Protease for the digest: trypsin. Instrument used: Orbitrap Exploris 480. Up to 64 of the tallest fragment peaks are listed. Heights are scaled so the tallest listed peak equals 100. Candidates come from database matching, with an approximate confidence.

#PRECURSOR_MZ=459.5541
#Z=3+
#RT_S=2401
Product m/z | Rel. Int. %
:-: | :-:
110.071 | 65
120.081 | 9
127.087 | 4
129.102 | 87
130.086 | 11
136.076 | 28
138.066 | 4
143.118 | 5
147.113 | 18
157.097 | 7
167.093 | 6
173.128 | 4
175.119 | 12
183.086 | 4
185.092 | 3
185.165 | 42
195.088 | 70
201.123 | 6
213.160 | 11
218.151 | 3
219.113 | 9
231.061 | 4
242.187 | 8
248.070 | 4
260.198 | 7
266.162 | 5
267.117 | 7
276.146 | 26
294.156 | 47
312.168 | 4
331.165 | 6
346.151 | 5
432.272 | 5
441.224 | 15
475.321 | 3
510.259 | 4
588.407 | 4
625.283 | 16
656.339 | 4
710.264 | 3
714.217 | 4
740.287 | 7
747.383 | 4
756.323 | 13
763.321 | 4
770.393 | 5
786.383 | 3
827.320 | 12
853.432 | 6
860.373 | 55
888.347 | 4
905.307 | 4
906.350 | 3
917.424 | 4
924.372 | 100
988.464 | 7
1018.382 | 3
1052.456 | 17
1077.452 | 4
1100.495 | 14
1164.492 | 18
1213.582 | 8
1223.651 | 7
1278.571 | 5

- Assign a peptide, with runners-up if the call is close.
  VLSC(+57.02)M(+15.99)HQNMIK - 85%; else VLSC(+57.02)MHQNM(+15.99)IK - 15%
Same sequence; the site is what is uncertain.

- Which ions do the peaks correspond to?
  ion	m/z
y1	147.11
y2	260.20
y6	770.39
y7	917.42
y8	1077.45
y9	1164.49
b2	213.16
y1-H2O	129.10
y1-NH3	130.09
y2-H2O	242.19
y7-CH4SO	853.43
y9-CH4SO	1100.50
y10-CH4SO	1213.58
a2	185.17
immonium H	110.07

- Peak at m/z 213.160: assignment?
  m/z 213.160 = b2; the first 2 residues (VL), charge 1+.